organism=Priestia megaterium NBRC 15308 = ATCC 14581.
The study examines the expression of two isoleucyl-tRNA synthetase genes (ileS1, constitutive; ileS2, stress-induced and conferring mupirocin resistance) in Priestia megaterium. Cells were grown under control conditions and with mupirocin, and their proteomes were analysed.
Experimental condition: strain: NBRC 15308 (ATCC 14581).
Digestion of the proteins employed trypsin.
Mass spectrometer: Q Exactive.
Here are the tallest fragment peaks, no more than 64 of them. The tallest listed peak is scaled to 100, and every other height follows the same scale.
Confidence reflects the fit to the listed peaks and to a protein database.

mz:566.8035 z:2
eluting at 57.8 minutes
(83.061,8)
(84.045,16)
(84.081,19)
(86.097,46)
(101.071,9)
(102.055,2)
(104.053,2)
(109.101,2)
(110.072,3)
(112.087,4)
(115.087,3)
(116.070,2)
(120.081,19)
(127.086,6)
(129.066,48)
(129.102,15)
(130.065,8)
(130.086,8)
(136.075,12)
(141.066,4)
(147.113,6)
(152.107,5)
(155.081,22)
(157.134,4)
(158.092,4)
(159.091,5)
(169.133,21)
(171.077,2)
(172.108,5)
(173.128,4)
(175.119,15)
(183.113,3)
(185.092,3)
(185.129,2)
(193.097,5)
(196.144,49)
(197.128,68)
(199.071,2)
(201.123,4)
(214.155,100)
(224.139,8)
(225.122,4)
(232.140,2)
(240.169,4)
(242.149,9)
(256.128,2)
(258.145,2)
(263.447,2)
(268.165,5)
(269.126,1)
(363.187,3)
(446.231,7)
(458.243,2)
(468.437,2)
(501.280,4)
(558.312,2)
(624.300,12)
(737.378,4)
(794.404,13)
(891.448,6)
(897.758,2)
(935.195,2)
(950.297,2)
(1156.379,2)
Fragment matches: 147.113 is y1, 363.187 is y3, 624.300 is y6, 737.378 is y7, 794.404 is y8, 891.448 is y9, 446.231 is y9++, 242.149 is b2, 129.102 is y1-H2O, 130.086 is y1-NH3, 258.145 is y2-H2O, 224.139 is b2-H2O, 225.122 is b2-NH3, 101.071 is a1, 214.155 is a2, 268.165 is internal-IPG, 84.045 is imm. E-H2O, 84.081 is imm. K-NH3, 86.097 is imm. L/I, 102.055 is imm. E, 120.081 is imm. F
Candidate: QIPGLGGFSEK 99%
Calculated monoisotopic mass: 1131.5924 Da
Precursor mass error: +0.0 ppm
Backbone bonds with an ion: 6 of 10
Protein: Vitamin B12-dependent ribonucleotide reductase (BG04_1397, A0A0B6AQI5)
Location: 66-76
Taxon: Priestia megaterium
Residues whose order the peaks leave open: Q1-I2, G6-F8, S9-E10